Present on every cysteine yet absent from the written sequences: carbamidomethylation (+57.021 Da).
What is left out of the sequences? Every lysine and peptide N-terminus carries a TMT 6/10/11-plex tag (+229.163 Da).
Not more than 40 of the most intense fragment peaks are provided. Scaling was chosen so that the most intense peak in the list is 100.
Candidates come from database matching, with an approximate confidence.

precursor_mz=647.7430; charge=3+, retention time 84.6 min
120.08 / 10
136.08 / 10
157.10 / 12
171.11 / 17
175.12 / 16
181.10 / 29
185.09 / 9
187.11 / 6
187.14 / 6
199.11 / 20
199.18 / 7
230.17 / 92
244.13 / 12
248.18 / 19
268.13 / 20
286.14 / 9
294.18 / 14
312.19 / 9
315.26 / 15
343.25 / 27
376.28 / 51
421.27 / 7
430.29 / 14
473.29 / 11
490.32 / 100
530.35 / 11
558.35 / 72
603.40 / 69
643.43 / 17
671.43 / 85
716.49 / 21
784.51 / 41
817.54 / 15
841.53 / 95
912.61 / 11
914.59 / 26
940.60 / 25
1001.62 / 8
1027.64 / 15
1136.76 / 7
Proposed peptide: LSQLLGVSPTLINK
Estimated probability: 0.99
Alternatives: nothing close
PTMs: only the fixed ones
Elemental formula: C83[13C]8H159N19[15N]2O24
Share of listed intensity explained: 92%
Cleavages seen: 13 of 13
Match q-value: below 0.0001
Protein: Transcriptional regulator, XRE family (Synpcc7942_0077, Q31S60)
Position in protein: 48-61
Protein's organism: Synechococcus elongatus
Observed mass: 1940.207 Da
Order not shown by the fragments: none
Fragment ions:
120.08 / 10 "none"
136.08 / 10 "none"
157.10 / 12 "internal-GV"
171.11 / 17 "internal-LG"
175.12 / 16 "none"
181.10 / 29 "internal-PT-18"
185.09 / 9 "internal-SP"
187.11 / 6 "internal-VS"
187.14 / 6 "none"
199.11 / 20 "internal-PT"
199.18 / 7 "none"
230.17 / 92 "intact tag"
244.13 / 12 "internal-GVS"
248.18 / 19 "none"
268.13 / 20 "internal-SPT-18"
286.14 / 9 "internal-SPT"
294.18 / 14 "internal-PTL-18"
312.19 / 9 "internal-PTL"
315.26 / 15 "a1"
343.25 / 27 "b1"
376.28 / 51 "y1"
421.27 / 7 "none"
430.29 / 14 "b2"
473.29 / 11 "y2-17"
490.32 / 100 "y2"
530.35 / 11 "a3"
558.35 / 72 "b3"
603.40 / 69 "y3"
643.43 / 17 "a4"
671.43 / 85 "b4"
716.49 / 21 "y4"
784.51 / 41 "b5"
817.54 / 15 "y5"
841.53 / 95 "b6"
912.61 / 11 "a7"
914.59 / 26 "y6"
940.60 / 25 "b7"
1001.62 / 8 "y7"
1027.64 / 15 "b8"
1136.76 / 7 "none"

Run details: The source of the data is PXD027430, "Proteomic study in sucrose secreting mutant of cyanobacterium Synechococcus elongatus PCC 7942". The specimen is from Synechococcus elongatus PCC 7942 = FACHB-805. Peptides were produced with trypsin as the protease. Instrument for these spectra: Q Exactive HF.